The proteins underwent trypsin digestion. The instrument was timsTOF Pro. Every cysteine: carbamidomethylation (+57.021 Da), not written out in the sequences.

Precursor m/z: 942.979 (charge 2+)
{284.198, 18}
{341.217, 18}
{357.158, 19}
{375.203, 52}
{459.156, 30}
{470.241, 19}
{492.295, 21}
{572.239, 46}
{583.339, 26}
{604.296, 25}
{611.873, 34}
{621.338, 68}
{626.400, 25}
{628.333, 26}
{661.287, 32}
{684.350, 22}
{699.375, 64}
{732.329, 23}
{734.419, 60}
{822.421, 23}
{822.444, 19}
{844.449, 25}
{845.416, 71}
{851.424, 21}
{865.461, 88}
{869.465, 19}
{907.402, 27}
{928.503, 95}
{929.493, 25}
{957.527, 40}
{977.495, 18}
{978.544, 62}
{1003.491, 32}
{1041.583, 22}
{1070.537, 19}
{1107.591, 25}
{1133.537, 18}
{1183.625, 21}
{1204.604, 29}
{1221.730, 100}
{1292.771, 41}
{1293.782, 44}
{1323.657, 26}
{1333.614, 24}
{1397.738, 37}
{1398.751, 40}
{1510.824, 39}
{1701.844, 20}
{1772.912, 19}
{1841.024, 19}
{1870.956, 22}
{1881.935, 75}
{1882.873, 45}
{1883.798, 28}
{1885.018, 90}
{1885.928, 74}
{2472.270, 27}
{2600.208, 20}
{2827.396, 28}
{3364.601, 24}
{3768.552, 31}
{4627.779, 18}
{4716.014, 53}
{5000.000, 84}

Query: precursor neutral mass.
Evaluating 2 × (m/z − 1.00728) gives 1883.943 Da.

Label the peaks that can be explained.
  284.198 b3
  492.295 y4
  621.338 y5
  734.419 y6
  865.461 y7
  907.402 b8
  978.544 y8
  1107.591 y9
  1133.537 b10-H2O
  1323.657 y11

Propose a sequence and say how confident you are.
AIVYDSEELMIEGLFR (confidence 99%)
Probable second peptide in the scan: AELEKEEIQLALEEAESALEQEEAK [z=3] - y5 604.296, b9 1070.537, b10 1183.625, y12 1333.614